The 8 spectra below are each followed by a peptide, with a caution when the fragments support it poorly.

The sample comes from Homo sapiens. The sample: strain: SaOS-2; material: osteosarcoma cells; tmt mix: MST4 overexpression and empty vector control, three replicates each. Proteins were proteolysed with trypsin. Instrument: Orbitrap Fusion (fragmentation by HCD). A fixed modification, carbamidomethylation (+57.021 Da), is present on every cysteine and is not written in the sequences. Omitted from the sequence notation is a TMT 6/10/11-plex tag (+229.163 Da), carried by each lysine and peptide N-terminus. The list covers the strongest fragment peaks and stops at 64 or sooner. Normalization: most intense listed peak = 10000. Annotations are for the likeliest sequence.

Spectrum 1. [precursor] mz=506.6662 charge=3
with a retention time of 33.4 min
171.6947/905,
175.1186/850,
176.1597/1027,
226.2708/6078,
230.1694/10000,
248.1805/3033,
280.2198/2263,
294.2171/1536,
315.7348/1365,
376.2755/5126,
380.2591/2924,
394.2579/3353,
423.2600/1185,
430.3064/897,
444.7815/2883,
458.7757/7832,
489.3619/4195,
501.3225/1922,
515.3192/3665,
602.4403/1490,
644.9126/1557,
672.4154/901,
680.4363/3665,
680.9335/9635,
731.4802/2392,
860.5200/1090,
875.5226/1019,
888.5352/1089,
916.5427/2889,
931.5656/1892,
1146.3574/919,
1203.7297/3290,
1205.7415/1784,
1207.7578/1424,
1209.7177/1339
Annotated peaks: 376.2755 (y1), 489.3619 (y2), 602.4403 (y3), 731.4802 (y4), 860.5200 (y5), 931.5656 (y6), 294.2171 (b1(2+)), 394.2579 (b3(2+)), 916.5427 (b4), 458.7757 (b4(2+)), 515.3192 (b5(2+)), 230.1694 (cleaved tag)
Plausible peptides:
* KAEEILK [0.95]

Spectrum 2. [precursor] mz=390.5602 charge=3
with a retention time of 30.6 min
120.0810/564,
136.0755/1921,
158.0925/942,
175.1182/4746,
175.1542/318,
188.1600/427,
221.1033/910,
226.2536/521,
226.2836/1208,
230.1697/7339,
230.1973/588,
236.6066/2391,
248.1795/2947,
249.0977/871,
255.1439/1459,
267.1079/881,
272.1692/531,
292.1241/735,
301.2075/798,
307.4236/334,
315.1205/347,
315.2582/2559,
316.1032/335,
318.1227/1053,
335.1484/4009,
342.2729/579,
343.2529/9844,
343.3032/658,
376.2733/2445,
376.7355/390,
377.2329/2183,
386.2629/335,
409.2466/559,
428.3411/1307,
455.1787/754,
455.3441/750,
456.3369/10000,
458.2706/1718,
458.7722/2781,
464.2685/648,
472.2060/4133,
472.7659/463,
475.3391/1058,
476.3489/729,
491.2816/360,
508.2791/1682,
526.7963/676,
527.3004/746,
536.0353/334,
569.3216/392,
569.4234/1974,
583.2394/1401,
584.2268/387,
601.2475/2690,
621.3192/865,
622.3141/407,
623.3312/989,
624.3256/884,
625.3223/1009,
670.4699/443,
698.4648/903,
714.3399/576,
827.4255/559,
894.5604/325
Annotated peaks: 175.1182 (y1), 335.1484 (y2), 472.2060 (y3), 236.6066 (y3(2+)), 601.2475 (y4), 714.3399 (y5), 827.4255 (y6), 343.2529 (b1), 456.3369 (b2), 569.4234 (b3), 698.4648 (b4), 158.0925 (y1-NH3), 318.1227 (y2-NH3), 455.1787 (y3-NH3), 583.2394 (y4-H2O), 584.2268 (y4-NH3), 292.1241 (y4-H2O(2+)), 315.2582 (a1), 428.3411 (a2), 670.4699 (a4), 249.0977 (EH-H2O internal), 267.1079 (EH internal), 230.1697 (cleaved tag)
Plausible peptides:
* LLLEHCR [0.50]
* ILLEHCR [0.50]
Mass alone cannot separate the I and L versions.

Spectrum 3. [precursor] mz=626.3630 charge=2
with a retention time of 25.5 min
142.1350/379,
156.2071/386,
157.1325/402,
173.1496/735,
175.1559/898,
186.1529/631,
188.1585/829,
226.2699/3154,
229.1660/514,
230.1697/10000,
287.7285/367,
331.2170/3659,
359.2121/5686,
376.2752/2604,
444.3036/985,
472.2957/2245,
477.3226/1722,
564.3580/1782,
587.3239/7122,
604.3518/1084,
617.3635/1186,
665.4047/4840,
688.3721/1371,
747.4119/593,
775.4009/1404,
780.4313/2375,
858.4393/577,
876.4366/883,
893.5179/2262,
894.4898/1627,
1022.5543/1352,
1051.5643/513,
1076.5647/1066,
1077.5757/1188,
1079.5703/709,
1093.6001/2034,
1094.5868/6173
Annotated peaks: 376.2752 (y1), 477.3226 (y2), 564.3580 (y3), 665.4047 (y4), 780.4313 (y5), 893.5179 (y6), 359.2121 (b1), 472.2957 (b2), 587.3239 (b3), 688.3721 (b4), 775.4009 (b5), 858.4393 (b6-H2O), 331.2170 (a1), 444.3036 (a2), 747.4119 (a5), 617.3635 (p-H2O(2+)), 230.1697 (cleaved tag)
Plausible peptides:
* EIDTSTK [0.99]

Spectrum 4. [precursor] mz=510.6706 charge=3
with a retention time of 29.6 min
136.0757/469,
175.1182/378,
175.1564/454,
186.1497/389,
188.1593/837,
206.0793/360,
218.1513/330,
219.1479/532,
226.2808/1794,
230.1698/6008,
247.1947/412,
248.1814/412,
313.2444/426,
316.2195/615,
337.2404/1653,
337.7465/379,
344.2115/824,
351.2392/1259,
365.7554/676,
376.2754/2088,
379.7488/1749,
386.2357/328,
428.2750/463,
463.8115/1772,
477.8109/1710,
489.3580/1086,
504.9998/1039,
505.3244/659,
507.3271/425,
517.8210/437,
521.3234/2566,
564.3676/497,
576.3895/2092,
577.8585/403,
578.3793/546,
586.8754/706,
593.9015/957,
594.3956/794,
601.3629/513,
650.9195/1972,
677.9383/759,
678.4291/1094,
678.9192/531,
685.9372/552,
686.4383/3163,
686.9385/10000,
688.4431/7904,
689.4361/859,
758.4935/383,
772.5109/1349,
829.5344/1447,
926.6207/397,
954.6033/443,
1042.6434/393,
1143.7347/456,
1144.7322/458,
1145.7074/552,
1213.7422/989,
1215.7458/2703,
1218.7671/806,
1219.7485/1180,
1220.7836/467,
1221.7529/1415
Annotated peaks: 376.2754 (y1), 489.3580 (y2), 576.3895 (y3), 772.5109 (y5), 829.5344 (y6), 593.9015 (y7(2+)), 344.2115 (b1), 351.2392 (b2(2+)), 758.4935 (b3), 379.7488 (b3(2+)), 428.2750 (b4(2+)), 954.6033 (b5), 477.8109 (b5(2+)), 521.3234 (b6(2+)), 577.8585 (b7(2+)), 316.2195 (a1), 926.6207 (a5), 504.9998 (p-NH3(3+)), 230.1698 (cleaved tag)
Plausible peptides:
* NKGPVSIK [0.99]

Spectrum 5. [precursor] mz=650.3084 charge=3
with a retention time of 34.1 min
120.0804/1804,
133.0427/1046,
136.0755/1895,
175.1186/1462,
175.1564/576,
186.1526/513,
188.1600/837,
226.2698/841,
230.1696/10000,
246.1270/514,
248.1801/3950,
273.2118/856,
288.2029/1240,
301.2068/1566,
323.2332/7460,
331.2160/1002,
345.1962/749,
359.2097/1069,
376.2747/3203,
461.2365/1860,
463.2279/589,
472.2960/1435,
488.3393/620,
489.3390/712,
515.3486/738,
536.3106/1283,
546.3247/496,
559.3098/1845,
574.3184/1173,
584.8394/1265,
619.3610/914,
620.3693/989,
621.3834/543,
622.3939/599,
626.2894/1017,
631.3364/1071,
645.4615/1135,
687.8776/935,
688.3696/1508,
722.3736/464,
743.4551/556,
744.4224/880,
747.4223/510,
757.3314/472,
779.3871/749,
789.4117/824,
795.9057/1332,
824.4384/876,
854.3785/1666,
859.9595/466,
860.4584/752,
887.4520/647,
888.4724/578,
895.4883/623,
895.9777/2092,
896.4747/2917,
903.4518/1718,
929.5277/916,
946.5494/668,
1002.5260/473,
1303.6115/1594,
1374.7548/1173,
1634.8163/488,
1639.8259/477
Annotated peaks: 175.1186 (y1), 463.2279 (y5), 626.2894 (y6), 757.3314 (y7), 854.3785 (y8), 331.2160 (b1), 559.3098 (b3), 722.3736 (b4), 779.3871 (b5), 136.0755 (Imm-Y), 230.1696 (cleaved tag)
Plausible peptides:
* TPMYGSQTPMYGSGSR [0.90]

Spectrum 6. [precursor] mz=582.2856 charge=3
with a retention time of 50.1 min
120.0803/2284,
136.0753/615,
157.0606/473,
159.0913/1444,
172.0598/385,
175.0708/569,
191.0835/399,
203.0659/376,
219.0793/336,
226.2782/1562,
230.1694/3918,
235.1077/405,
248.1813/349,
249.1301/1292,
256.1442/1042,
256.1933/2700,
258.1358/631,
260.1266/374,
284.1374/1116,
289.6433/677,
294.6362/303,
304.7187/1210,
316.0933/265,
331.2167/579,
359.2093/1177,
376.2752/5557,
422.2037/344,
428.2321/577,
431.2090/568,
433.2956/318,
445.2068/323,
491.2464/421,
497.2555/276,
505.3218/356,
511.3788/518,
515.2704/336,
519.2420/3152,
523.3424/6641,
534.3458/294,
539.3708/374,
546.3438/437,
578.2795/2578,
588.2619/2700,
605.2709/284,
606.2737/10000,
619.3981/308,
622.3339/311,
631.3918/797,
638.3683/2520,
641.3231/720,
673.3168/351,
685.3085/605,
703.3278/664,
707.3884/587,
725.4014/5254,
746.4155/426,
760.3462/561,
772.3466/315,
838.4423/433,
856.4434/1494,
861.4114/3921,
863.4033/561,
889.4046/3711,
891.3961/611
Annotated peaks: 376.2752 (y1), 523.3424 (y2), 638.3683 (y3), 725.4014 (y4), 856.4434 (y5), 359.2093 (b1), 519.2420 (b2), 606.2737 (b3), 703.3278 (b4), 889.4046 (b5), 707.3884 (y4-H2O), 588.2619 (b3-H2O), 331.2167 (a1), 491.2464 (a2), 578.2795 (a3), 861.4114 (a5), 175.0708 (SD-CO internal), 191.0835 (MS-CO internal), 203.0659 (SD internal), 219.0793 (MS internal), 256.1442 (PW-CO internal), 284.1374 (PW internal), 120.0803 (Imm-F), 159.0913 (Imm-W), 230.1694 (cleaved tag)
Plausible peptides:
* ECSPWMSDFK [0.99]

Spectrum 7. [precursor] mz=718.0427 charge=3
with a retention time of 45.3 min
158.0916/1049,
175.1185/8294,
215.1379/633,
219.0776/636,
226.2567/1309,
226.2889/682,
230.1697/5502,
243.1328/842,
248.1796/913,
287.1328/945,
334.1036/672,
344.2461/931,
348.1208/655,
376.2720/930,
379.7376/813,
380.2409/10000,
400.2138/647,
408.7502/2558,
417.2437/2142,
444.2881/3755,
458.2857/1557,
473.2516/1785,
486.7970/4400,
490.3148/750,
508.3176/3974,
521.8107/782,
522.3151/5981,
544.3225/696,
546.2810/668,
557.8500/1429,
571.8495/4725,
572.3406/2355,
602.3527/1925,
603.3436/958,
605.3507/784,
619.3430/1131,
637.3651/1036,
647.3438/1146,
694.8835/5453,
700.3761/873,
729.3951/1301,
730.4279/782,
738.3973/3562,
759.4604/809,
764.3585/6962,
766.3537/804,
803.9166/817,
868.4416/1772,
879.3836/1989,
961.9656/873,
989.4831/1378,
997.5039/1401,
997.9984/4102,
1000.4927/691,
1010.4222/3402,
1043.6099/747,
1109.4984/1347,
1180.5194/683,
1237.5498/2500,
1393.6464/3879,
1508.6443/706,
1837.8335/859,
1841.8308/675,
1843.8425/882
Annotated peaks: 175.1185 (y1), 417.2437 (y3), 546.2810 (y4), 764.3585 (y6), 879.3836 (y7), 1010.4222 (y8), 1109.4984 (y9), 1180.5194 (y10), 1237.5498 (y11), 1393.6464 (y13), 380.2409 (b3(2+)), 408.7502 (b4(2+)), 458.2857 (b5(2+)), 486.7970 (b6(2+)), 1043.6099 (b7), 522.3151 (b7(2+)), 571.8495 (b8(2+)), 637.3651 (b9(2+)), 694.8835 (b10(2+)), 738.3973 (b11(2+)), 803.9166 (b12(2+)), 868.4416 (b13(2+)), 158.0916 (y1-NH3), 287.1328 (y2-NH3), 400.2138 (y3-NH3), 729.3951 (b11-H2O(2+)), 215.1379 (EL-CO internal), 219.0776 (SM internal), 243.1328 (EL internal), 334.1036 (MDS internal), 348.1208 (SME internal), 230.1697 (cleaved tag)
Plausible peptides:
* GKDGVGAVMDSMELER [0.99]

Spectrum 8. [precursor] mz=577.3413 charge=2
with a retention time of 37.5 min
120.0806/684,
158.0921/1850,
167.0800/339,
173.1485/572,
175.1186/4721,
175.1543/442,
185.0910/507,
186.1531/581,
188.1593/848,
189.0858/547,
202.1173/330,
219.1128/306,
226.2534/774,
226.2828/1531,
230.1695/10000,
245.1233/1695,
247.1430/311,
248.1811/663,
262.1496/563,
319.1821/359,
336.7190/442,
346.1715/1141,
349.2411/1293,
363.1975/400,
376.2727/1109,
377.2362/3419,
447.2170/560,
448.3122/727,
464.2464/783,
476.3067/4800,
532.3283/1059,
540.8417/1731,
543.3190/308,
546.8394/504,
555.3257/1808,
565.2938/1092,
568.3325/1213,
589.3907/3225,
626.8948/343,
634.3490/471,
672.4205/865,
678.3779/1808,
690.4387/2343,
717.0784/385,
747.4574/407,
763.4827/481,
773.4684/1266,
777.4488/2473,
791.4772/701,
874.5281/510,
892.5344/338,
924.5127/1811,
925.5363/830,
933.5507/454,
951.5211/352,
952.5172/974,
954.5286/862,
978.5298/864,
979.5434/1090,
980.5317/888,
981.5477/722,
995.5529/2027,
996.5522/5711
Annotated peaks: 175.1186 (y1), 262.1496 (y2), 363.1975 (y3), 464.2464 (y4), 565.2938 (y5), 678.3779 (y6), 777.4488 (y7), 377.2362 (b1), 476.3067 (b2), 589.3907 (b3), 690.4387 (b4), 892.5344 (b6), 158.0921 (y1-NH3), 245.1233 (y2-NH3), 346.1715 (y3-NH3), 447.2170 (y4-NH3), 773.4684 (b5-H2O), 874.5281 (b6-H2O), 349.2411 (a1), 448.3122 (a2), 568.3325 (p-H2O(2+)), 189.0858 (TS internal), 120.0806 (Imm-F), 230.1695 (cleaved tag)
Plausible peptides:
* FVITTTSR [0.99]